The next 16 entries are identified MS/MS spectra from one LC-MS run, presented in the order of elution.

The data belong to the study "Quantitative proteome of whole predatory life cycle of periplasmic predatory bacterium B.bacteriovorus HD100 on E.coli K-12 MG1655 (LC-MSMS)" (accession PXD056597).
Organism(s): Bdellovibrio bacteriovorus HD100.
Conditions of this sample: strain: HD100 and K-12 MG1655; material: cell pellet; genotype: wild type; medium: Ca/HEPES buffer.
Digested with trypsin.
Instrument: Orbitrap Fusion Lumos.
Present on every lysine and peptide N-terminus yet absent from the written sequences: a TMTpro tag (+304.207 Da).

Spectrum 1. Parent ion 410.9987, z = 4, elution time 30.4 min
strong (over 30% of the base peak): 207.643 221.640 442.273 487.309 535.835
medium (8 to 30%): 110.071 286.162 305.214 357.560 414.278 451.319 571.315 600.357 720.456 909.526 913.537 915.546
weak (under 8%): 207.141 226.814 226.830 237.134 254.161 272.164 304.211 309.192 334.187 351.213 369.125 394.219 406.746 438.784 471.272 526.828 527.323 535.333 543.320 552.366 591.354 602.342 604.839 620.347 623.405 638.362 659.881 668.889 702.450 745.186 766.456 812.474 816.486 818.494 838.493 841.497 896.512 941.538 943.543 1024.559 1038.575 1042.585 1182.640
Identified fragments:
  110.071 H immonium
  221.640 b(1)^2
  254.161 PR internal
  286.162 b(2)^2
  305.214 tag ion
  351.213 PPR internal
  357.560 y(7)^3
  406.746 precursor-NH3^4
  414.278 a(1)
  438.784 y(5)^2
  442.273 b(1)
  451.319 y(1)
  487.309 y(6)^2
  526.828 y(7)-H2O^2
  527.323 y(7)-NH3^2
  535.835 y(7)^2
  543.320 a(2)
  552.366 y(2)
  571.315 b(2)
  591.354 y(8)-H2O^2
  600.357 y(8)^2
  620.347 PPRPAT internal
  623.405 y(3)
  702.450 y(4)-H2O
  720.456 y(4)
Putative peptide: HEPPRPATK
How sure: secure, 99%
Alternative assignments: nothing close
Calculated monoisotopic mass: 1639.9655 Da
Bond coverage: 8 of 8
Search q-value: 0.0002
Organism: Bdellovibrio bacteriovorus
Order taken from the database: none

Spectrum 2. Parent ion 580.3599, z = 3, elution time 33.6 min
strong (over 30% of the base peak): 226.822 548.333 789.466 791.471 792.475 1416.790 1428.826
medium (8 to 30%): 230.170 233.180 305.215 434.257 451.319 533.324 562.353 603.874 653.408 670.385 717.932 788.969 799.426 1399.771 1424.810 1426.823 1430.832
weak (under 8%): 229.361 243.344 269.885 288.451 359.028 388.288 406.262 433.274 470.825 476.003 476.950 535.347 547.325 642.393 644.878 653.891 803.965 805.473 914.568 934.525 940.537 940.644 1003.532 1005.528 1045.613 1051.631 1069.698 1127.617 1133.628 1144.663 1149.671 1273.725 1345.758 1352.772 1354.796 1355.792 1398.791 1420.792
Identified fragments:
  305.215 tag ion
  406.262 a(1)
  434.257 b(1)
  451.319 y(1)
  470.825 y(3)^2
  533.324 b(2)
  535.347 y(4)^2
  603.874 y(5)^2
  642.393 a(3)
  644.878 b(6)^2
  653.408 y(6)^2
  670.385 b(3)
  799.426 b(4)
  940.644 y(3)
Putative peptide: EVHEGKK
How sure: secure, 99%
Alternative assignments: nothing close
Calculated monoisotopic mass: 1738.0559 Da
Bond coverage: 5 of 6
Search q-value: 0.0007
Organism: Bdellovibrio bacteriovorus
Order taken from the database: G5-K6

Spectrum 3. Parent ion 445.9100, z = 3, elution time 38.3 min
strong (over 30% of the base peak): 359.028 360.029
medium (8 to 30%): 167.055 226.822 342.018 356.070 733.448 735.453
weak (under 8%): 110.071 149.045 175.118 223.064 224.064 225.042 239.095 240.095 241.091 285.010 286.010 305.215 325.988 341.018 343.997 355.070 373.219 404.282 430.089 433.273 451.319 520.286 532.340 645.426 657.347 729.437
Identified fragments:
  110.071 H immonium
  175.118 y(1)
  305.215 tag ion
  373.219 y(3)
  404.282 b(1)
  520.286 y(4)
  657.347 y(5)
Putative peptide: VM[+15.9949]QHFPTR
How sure: probable, 90%
Alternative assignments: nothing close
Calculated monoisotopic mass: 1334.7090 Da
Bond coverage: 5 of 7
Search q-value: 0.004
Organism: Bdellovibrio bacteriovorus
Order taken from the database: M2-Q3, P6-T7

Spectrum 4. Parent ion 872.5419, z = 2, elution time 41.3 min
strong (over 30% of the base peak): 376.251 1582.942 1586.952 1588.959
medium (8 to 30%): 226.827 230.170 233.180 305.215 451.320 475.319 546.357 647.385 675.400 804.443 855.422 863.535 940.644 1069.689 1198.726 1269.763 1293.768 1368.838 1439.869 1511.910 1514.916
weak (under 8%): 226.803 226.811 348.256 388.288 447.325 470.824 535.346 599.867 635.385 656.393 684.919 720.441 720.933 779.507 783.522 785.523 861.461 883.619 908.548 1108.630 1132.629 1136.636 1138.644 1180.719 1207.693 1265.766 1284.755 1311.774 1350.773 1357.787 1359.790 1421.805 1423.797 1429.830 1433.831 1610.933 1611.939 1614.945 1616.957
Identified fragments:
  305.215 tag ion
  348.256 a(1)
  376.251 b(1)
  447.325 a(2)
  451.320 y(1)
  475.319 b(2)
  535.346 y(4)^2
  546.357 b(3)
  599.867 y(5)^2
  635.385 y(6)^2
  647.385 b(7)^2
  675.400 b(4)
  684.919 y(7)^2
  804.443 b(5)
  861.461 b(6)
  863.535 precursor-H2O^2
  883.619 y(2)
  940.644 y(3)
  1069.689 y(4)
  1180.719 y(5)-H2O
  1198.726 y(5)
  1265.766 a(7)
  1269.763 y(6)
  1293.768 b(7)
  1368.838 y(7)
Putative peptide: AVAEEGKK
How sure: secure, 99%
Alternative assignments: nothing close
Calculated monoisotopic mass: 1743.0712 Da
Bond coverage: 7 of 7
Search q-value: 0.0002
Organism: Bdellovibrio bacteriovorus
Order taken from the database: none

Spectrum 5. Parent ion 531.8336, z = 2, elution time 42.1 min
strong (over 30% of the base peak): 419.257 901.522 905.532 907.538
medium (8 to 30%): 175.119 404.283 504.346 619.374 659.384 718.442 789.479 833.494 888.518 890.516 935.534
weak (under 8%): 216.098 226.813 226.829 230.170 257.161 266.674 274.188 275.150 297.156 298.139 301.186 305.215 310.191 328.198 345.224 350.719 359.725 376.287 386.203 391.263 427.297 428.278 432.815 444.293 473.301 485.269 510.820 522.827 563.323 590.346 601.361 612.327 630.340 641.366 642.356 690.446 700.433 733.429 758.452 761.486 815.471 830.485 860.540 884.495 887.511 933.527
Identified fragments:
  175.119 y(1)
  257.161 y(2)-NH3
  274.188 y(2)
  305.215 tag ion
  328.198 y(3)-NH3
  345.224 y(3)
  376.287 a(1)
  386.203 QSVA internal
  404.283 b(1)
  444.293 y(4)
  504.346 a(2)
  522.827 precursor-H2O^2
  601.361 b(3)-H2O
  619.374 b(3)
  642.356 y(6)-NH3
  659.384 y(6)
  690.446 a(4)
  700.433 b(4)-H2O
  718.442 b(4)
  761.486 a(5)
  789.479 b(5)
Putative peptide: VQSVAVR
How sure: secure, 98%
Alternative assignments: nothing close
Calculated monoisotopic mass: 1061.6518 Da
Bond coverage: 5 of 6
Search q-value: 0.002
Organism: Bdellovibrio bacteriovorus
Order taken from the database: Q2-S3

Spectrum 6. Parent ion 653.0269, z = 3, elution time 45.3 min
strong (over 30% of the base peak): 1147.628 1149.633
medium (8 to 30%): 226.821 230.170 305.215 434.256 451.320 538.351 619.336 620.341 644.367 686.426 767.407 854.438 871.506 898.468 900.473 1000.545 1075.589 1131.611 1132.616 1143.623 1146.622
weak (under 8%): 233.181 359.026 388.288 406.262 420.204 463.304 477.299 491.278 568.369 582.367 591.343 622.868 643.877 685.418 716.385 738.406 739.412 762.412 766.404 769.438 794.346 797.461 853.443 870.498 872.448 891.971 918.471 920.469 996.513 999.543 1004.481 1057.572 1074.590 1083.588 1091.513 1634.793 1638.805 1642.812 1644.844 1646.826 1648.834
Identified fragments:
  305.215 tag ion
  406.262 a(1)
  420.204 y(3)
  434.256 b(1)
  477.299 b(3)^2
  582.367 b(5)^2
  762.412 y(11)^2
  769.438 b(9)^2
  794.346 y(7)
  1004.481 y(9)
  1091.513 y(10)
Putative peptide: EKSPISTGEMNR
How sure: probable, 90%
Alternative assignments: nothing close
Calculated monoisotopic mass: 1956.0596 Da
Bond coverage: 5 of 11
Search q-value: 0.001
Organism: Bdellovibrio bacteriovorus
Order taken from the database: P4-I5, S6-E9, M10-R12

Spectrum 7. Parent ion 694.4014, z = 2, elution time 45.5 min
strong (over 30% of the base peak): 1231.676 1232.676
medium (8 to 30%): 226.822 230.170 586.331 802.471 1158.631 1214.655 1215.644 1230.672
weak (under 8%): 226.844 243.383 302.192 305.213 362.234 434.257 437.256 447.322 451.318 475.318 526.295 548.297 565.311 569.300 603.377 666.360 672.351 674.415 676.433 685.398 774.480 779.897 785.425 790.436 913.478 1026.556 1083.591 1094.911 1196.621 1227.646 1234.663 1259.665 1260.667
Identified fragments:
  305.213 tag ion
  362.234 b(1)
  447.322 a(2)
  475.318 b(2)
  569.300 y(6)-NH3
  586.331 y(6)
  603.377 b(3)
  674.415 b(4)
  685.398 precursor-H2O^2
  774.480 a(5)
  785.425 y(8)
  802.471 b(5)
  913.478 y(9)
  1026.556 y(10)
Putative peptide: GLQAQPSIGGR
How sure: secure, 99%
Alternative assignments: nothing close
Calculated monoisotopic mass: 1386.7904 Da
Bond coverage: 5 of 10
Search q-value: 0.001
Organism: Bdellovibrio bacteriovorus
Order taken from the database: P6-R11

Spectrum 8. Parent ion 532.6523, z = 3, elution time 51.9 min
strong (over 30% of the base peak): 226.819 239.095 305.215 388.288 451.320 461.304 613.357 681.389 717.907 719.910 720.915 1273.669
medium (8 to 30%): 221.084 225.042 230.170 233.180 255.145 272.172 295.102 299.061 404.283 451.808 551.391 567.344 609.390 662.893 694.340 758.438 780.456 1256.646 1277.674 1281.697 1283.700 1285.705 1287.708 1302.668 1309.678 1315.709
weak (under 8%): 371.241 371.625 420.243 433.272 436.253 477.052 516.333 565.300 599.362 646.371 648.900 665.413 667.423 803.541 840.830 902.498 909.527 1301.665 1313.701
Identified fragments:
  255.145 y(2)-NH3
  272.172 y(2)
  305.215 tag ion
  371.241 y(3)
  436.253 b(1)
  451.808 y(5)^2
  516.333 y(6)^2
  565.300 b(2)
  613.357 b(5)^2
  662.893 b(6)^2
  694.340 b(3)
  803.541 y(4)
Putative peptide: MEEVKVPR
How sure: probable, 90%
Alternative assignments: nothing close
Calculated monoisotopic mass: 1594.9362 Da
Bond coverage: 6 of 7
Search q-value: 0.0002
Organism: Bdellovibrio bacteriovorus
Order taken from the database: P7-R8

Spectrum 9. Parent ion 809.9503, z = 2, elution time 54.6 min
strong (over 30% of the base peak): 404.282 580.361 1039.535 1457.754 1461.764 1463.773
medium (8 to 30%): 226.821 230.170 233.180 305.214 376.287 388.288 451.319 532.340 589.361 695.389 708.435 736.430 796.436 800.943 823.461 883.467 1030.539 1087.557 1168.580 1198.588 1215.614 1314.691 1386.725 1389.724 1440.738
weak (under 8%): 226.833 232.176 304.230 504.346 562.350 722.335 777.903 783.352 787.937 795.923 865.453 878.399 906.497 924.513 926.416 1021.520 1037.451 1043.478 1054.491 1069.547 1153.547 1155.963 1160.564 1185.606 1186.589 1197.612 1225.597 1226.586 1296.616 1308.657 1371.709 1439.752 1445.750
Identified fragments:
  305.214 tag ion
  376.287 a(1)
  404.282 b(1)
  451.319 y(1)
  504.346 a(2)
  532.340 b(2)
  562.350 y(2)-H2O
  580.361 y(2)
  589.361 b(3)
  695.389 y(3)
  708.435 a(4)
  736.430 b(4)
  796.436 y(4)
  800.943 precursor-H2O^2
  823.461 b(5)
  865.453 y(5)-H2O
  883.467 y(5)
  906.497 b(6)-H2O
  924.513 b(6)
  1021.520 b(7)-H2O
  1030.539 y(6)
  1039.535 b(7)
  1069.547 y(7)-H2O
  1087.557 y(7)
  1168.580 b(8)
  1197.612 y(8)-H2O
  1198.588 y(8)-NH3
  1215.614 y(8)
Putative peptide: VQGFSTDEK
How sure: secure, 99%
Alternative assignments: nothing close
Calculated monoisotopic mass: 1617.8859 Da
Bond coverage: 8 of 8
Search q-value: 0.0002
Organism: Bdellovibrio bacteriovorus
Order taken from the database: none

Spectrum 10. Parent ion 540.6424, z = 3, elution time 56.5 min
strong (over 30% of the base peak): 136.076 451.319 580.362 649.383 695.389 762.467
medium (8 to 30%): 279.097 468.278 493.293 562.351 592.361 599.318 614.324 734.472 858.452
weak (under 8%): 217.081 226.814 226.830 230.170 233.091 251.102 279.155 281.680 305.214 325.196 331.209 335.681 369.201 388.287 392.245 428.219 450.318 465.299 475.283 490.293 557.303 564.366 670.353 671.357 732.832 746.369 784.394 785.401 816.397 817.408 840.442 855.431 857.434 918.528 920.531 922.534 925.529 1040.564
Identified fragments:
  136.076 Y immonium
  251.102 YD-CO internal
  279.097 YD internal
  281.680 y(2)-H2O^2
  305.214 tag ion
  392.245 b(1)
  451.319 y(1)
  465.299 a(2)
  475.283 b(2)-H2O
  493.293 b(2)
  562.351 y(2)-H2O
  564.366 a(3)
  580.362 y(2)
  592.361 b(3)
  649.383 b(4)
  695.389 y(3)
  734.472 a(5)
  762.467 b(5)
  840.442 y(4)-H2O
  858.452 y(4)
  925.529 b(6)
  1040.564 b(7)
Putative peptide: STVGLYDEK
How sure: secure, 99%
Alternative assignments: nothing close
Calculated monoisotopic mass: 1618.9063 Da
Bond coverage: 8 of 8
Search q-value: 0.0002
Organism: Bdellovibrio bacteriovorus
Order taken from the database: none

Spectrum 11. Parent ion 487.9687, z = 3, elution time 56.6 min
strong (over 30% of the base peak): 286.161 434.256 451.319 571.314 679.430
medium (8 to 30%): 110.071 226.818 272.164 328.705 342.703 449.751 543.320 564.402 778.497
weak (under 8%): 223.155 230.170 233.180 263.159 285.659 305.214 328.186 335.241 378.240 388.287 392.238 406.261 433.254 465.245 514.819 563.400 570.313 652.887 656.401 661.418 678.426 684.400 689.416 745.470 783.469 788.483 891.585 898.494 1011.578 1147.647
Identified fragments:
  110.071 H immonium
  286.161 b(2)^2
  305.214 tag ion
  328.186 LVD internal
  342.703 b(3)^2
  392.238 b(4)^2
  406.261 a(1)
  434.256 b(1)
  449.751 b(5)^2
  451.319 y(1)
  465.245 HLVD internal
  514.819 y(6)^2
  543.320 a(2)
  564.402 y(2)
  571.314 b(2)
  656.401 a(3)
  661.418 y(3)-H2O
  679.430 y(3)
  684.400 b(3)
  778.497 y(4)
  783.469 b(4)
  891.585 y(5)
  898.494 b(5)
  1011.578 b(6)
Putative peptide: EHLVDLK
How sure: secure, 99%
Alternative assignments: nothing close
Calculated monoisotopic mass: 1460.8848 Da
Bond coverage: 6 of 6
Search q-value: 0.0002
Organism: Bdellovibrio bacteriovorus
Order taken from the database: none

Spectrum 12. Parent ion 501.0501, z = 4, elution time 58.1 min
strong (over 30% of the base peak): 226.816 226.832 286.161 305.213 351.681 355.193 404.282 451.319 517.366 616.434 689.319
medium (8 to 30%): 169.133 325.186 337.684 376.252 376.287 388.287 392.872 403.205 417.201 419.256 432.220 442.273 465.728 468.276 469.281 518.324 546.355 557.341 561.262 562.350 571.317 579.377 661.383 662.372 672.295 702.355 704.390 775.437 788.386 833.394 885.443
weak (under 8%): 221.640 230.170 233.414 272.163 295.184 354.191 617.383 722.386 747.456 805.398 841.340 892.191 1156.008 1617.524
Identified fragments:
  305.213 tag ion
  419.256 b(1)
  451.319 y(1)
  518.324 b(2)
  557.341 y(4)^2
  704.390 b(4)
Putative peptide: NVADALDKDK
How sure: probable, 90%
Alternative assignments: nothing close
Calculated monoisotopic mass: 2000.1724 Da
Bond coverage: 5 of 9
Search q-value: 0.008
Organism: Bdellovibrio bacteriovorus
Order taken from the database: A3-D4, A5-L6, D7-D9

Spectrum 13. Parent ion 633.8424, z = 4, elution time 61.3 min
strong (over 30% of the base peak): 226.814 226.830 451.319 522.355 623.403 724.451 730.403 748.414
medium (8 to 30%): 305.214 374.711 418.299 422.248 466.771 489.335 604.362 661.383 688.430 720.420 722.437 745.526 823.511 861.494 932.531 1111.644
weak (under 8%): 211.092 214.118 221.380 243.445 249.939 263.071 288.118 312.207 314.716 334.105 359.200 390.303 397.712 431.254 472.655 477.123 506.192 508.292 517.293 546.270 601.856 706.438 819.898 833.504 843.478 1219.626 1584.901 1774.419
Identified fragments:
  263.071 DM[+15.9949] internal
  288.118 TAD internal
  305.214 tag ion
  312.207 y(3)^2
  334.105 ADM[+15.9949] internal
  390.303 a(1)
  418.299 b(1)
  451.319 y(1)
  489.335 b(2)
  522.355 y(2)
  604.362 b(3)
  623.403 y(3)
  661.383 b(4)
  706.438 y(4)-H2O
  720.420 a(5)
  724.451 y(4)
  730.403 b(5)-H2O
  748.414 b(5)
  823.511 y(5)
  833.504 a(6)
  861.494 b(6)
  932.531 b(7)
Putative peptide: IADGSIATADM[+15.9949]ANSAVTTAK
How sure: secure, 99%
Alternative assignments: nothing close
Calculated monoisotopic mass: 2531.3398 Da
Bond coverage: 12 of 19
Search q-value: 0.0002
Organism: Bdellovibrio bacteriovorus
Order taken from the database: T8-A15

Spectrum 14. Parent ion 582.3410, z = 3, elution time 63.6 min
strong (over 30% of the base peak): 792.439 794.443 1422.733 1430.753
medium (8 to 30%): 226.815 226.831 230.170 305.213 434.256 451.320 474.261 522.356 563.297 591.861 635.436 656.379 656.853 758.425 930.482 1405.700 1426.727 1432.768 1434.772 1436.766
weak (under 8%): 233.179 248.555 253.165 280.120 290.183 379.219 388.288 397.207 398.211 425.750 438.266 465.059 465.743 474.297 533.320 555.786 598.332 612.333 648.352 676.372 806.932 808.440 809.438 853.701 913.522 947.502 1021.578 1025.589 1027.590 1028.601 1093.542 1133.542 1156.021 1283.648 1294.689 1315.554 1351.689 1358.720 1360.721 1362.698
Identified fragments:
  253.165 y(2)-NH3^2
  305.213 tag ion
  434.256 b(1)
  451.320 y(1)
  465.743 b(5)-NH3^2
  474.261 b(5)^2
  522.356 y(2)
  555.786 b(6)^2
  563.297 b(2)
  591.861 y(7)^2
  612.333 b(7)^2
  635.436 y(3)
  656.379 y(8)^2
  676.372 b(3)
  913.522 y(5)
  930.482 b(5)-NH3
  947.502 b(5)
  1093.542 b(6)-NH3
  1294.689 b(8)
Putative peptide: EELRDYLAK
How sure: secure, 99%
Alternative assignments: nothing close
Calculated monoisotopic mass: 1744.0016 Da
Bond coverage: 8 of 8
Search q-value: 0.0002
Organism: Bdellovibrio bacteriovorus
Order taken from the database: none

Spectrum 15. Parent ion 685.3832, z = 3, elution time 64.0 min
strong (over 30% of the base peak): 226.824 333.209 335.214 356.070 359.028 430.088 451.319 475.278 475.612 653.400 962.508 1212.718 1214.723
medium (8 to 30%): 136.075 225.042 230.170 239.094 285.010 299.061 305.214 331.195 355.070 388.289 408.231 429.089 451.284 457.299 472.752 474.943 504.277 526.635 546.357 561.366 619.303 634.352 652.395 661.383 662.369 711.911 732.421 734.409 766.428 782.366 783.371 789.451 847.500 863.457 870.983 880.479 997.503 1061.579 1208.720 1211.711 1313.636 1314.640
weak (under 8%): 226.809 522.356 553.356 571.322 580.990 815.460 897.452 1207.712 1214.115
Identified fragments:
  305.214 tag ion
  451.319 y(1)
  546.357 b(2)
  652.395 y(3)
  661.383 b(3)
  732.421 b(4)
  815.460 b(5)-H2O
  863.457 y(6)-NH3
  880.479 y(6)
  962.508 b(6)
  1061.579 b(7)
Putative peptide: IQDATEVINGGSNK
How sure: probable, 90%
Alternative assignments: nothing close
Calculated monoisotopic mass: 2053.1301 Da
Bond coverage: 8 of 13
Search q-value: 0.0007
Organism: Bdellovibrio bacteriovorus
Order taken from the database: I1-Q2, T5-E6, N9-G11, S12-N13

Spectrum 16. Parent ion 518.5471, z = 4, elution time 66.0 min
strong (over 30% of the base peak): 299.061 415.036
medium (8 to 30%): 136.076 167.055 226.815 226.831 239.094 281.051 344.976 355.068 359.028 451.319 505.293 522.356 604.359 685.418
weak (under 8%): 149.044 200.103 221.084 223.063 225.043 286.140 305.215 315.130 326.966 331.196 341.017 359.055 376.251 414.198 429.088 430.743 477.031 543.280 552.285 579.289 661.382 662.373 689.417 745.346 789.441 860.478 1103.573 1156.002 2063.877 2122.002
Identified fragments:
  136.076 Y immonium
  286.140 EVG internal
  305.215 tag ion
  315.130 AQD internal
  376.251 b(1)
  414.198 EVGQ internal
  451.319 y(1)
  505.293 b(2)
  522.356 y(2)
  604.359 b(3)
  661.382 b(4)
  685.418 y(3)
  789.441 b(5)
  860.478 b(6)
  1103.573 b(8)
Putative peptide: AEVGQAQDLGIYAK
How sure: secure, 99%
Alternative assignments: nothing close
Calculated monoisotopic mass: 2070.1607 Da
Bond coverage: 10 of 13
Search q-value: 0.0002
Organism: Bdellovibrio bacteriovorus
Order taken from the database: Q7-D8, L9-I11